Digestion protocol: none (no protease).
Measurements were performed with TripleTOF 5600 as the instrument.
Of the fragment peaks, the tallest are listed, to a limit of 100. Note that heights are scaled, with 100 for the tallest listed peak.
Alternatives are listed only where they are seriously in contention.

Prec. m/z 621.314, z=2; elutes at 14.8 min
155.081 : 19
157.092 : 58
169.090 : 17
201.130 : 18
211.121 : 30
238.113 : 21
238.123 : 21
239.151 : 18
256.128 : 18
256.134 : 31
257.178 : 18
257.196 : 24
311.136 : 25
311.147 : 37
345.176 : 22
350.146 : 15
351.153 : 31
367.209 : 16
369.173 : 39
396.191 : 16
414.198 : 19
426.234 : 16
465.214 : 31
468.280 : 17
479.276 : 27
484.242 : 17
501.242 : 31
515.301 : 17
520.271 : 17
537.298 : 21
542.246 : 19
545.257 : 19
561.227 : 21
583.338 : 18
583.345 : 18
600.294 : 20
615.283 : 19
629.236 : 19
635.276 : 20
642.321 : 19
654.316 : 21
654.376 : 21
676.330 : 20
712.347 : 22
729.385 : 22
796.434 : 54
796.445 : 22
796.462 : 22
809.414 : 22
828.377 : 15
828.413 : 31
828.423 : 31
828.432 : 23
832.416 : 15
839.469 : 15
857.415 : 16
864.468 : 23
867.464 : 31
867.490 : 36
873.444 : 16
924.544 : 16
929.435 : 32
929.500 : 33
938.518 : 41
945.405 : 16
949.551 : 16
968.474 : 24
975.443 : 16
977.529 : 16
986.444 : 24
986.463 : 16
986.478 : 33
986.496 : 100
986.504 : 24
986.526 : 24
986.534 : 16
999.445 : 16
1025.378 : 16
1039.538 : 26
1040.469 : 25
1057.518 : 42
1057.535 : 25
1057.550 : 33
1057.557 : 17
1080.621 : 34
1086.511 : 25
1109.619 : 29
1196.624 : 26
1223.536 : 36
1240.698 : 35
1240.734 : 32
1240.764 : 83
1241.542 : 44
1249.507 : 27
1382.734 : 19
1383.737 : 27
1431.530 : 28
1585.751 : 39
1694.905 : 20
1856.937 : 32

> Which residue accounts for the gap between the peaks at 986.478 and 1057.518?
Gap: 71.040 | Match: alanine (A) | Residue mass: 71.037

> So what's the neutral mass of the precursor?
It is 1240.613 Da, since (m/z − 1.00728) × 2 gives that value.

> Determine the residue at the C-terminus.
Histidine, i.e. H.

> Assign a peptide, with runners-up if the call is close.
SPAGTSVQNMLH (fairly confident)

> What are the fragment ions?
[(157.092, "a2+"), (238.123, "b3-H2O+"), (256.128, "b3+"), (396.191, "b5-H2O+"), (414.198, "b5+"), (465.214, "y8++"), (501.242, "b6+"), (520.271, "y10-H2O++"), (600.294, "b7+"), (642.321, "y5+"), (828.413, "y7+"), (929.435, "y8+"), (968.474, "y9-H2O+"), (986.478, "y9+"), (1039.538, "y10-H2O+"), (1040.469, "y10-NH3+"), (1057.518, "y10+"), (1086.511, "b11+")]

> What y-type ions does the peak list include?
y5, y7, y8, y9 and y10.

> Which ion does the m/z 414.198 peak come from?
mz=414.198; ion=b5+; description=the first 5 residues (SPAGT), charge 1+